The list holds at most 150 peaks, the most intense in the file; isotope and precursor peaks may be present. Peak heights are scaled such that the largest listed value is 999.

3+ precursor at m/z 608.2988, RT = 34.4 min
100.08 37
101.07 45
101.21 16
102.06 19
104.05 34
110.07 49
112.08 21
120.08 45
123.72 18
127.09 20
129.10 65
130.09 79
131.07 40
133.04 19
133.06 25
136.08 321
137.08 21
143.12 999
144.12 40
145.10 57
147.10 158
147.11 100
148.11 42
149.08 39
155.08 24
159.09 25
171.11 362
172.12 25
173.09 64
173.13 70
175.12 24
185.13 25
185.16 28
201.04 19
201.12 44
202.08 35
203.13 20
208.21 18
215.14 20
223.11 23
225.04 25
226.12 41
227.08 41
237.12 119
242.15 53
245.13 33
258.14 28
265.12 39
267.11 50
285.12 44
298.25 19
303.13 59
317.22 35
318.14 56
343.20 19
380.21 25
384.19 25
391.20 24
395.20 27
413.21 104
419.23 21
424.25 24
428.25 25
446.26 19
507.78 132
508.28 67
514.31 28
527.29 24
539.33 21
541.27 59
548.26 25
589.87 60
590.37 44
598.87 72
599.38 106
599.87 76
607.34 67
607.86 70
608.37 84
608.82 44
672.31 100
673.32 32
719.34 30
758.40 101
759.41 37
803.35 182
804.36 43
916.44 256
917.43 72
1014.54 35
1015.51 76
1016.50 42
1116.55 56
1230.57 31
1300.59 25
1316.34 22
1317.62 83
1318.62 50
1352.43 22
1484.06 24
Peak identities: 147.11 [y1] | 413.21 [y3] | 541.27 [y4] | 672.31 [y5] | 803.35 [y6] | 916.44 [y7] | 1015.51 [y8] | 1116.55 [y9] | 1317.62 [y11] | 171.11 [b2] | 242.15 [b3] | 343.20 [b4] | 129.10 [y1-H2O] | 130.09 [y1-NH3] | 258.14 [y2-H2O] | 1300.59 [y11-NH3] | 143.12 [a2] | 145.10 [int. AT-CO] | 155.08 [int. AT-H2O] | 173.09 [int. AT] | 173.13 [int. TV-CO] | 185.13 [int. IA] | 201.12 [int. TV] | 202.08 [int. SN] | 237.12 [int. TY-CO] | 265.12 [int. TY] | 267.11 [int. HE] | 285.12 [int. SNT-H2O] | 303.13 [int. SNT] | 101.07 [imm Q] | 102.06 [imm E] | 104.05 [imm M] | 110.07 [imm H] | 136.08 [imm Y] | 137.08 [imm Y 13C] | 144.12 [a2 13C] | 172.12 [b2 13C] | 673.32 [y5 13C] | 804.36 [y6 13C] | 917.43 [y7 13C] | 1318.62 [y11 13C]
Candidates:
#1 GIATYSNTVIMMQHEK (99%)
PTMs: none | Monoisotopic mass: 1821.8753 Da | Error: -0.4 ppm | Cleavages seen: 12 of 15 | Cleavage: one end was not made by the enzyme

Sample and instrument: The digesting enzyme was trypsin. Which instrument and fragmentation? Q Exactive HF and HCD.